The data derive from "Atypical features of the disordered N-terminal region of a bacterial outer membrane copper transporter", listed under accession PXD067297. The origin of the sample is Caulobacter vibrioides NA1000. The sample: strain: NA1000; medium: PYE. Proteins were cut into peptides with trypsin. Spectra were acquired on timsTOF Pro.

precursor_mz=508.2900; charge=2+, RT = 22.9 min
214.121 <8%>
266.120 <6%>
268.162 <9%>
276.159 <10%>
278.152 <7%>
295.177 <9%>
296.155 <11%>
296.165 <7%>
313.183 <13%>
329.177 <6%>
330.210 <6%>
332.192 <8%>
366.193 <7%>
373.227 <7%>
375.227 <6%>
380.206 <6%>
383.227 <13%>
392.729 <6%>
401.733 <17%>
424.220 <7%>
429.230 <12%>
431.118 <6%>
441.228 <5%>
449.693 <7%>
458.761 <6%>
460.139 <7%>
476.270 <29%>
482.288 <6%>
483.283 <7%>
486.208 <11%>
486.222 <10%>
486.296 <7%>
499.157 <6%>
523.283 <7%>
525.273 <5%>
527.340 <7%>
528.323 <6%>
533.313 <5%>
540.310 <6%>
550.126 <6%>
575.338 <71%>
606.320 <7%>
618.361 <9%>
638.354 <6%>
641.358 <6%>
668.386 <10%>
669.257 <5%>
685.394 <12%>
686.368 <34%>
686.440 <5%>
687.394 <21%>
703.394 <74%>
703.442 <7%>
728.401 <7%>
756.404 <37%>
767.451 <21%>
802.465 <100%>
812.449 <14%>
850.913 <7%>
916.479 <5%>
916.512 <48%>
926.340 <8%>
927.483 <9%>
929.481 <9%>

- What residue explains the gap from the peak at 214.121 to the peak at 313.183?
  A residue mass of 99.068, that of valine (V), matches the observed gap of 99.062.

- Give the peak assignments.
  y2 +EK = 276.159; y3 +V = 375.227; y4 +T = 476.270; y5 +V = 575.338; y6 +Q = 703.394; y7 +V = 802.465; y7 2+ = 401.733; y8 +N = 916.512; y8 2+ = 458.761; b2 +VN = 214.121; b3 +V = 313.183; b5 +QV = 540.310; b6 +T = 641.358; y6-H2O = 685.394; y6-NH3 = 686.368; y7-H2O 2+ = 392.729; b3-H2O = 295.177; b3-NH3 = 296.165; b4-NH3 = 424.220; b5-NH3 = 523.283; int(VTVE) = 429.230

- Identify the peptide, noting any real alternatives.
  VNVQVTVEK [0.99]

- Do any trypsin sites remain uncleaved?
  No site was missed.

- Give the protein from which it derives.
  Zn-dependent protease TldD (CCNA_03522, A0A0H3CDI5), residues 185 to 193.